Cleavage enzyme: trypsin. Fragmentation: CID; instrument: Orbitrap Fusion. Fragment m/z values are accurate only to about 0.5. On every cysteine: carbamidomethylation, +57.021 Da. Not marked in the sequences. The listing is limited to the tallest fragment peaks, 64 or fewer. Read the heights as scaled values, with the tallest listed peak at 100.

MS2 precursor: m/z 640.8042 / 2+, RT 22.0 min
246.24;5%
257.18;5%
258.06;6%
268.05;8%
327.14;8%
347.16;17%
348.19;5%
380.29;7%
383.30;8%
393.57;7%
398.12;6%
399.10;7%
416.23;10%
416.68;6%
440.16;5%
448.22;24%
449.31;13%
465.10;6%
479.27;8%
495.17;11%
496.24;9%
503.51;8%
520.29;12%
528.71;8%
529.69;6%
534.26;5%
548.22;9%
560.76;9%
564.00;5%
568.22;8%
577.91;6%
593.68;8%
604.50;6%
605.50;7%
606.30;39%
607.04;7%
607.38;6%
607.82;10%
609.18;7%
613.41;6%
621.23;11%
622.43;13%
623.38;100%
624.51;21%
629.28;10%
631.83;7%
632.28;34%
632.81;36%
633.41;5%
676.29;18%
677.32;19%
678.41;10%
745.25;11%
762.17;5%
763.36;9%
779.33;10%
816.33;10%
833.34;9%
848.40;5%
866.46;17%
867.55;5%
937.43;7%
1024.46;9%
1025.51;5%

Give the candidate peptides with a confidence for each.
DAASASTASATTAR
Confidence: 99%
Alternatives: none close

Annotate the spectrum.
246.24,y2
258.06,b3
327.14,b4-H2O
347.16,y3
398.12,b5-H2O
416.23,b5
448.22,y4
548.22,y12²⁺
606.30,y6
631.83,parent-H2O²⁺
677.32,y7
678.41,y7+i
762.17,b9
833.34,b10
848.40,y9-NH3

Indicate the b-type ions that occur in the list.
b3, b5, b9 and b10.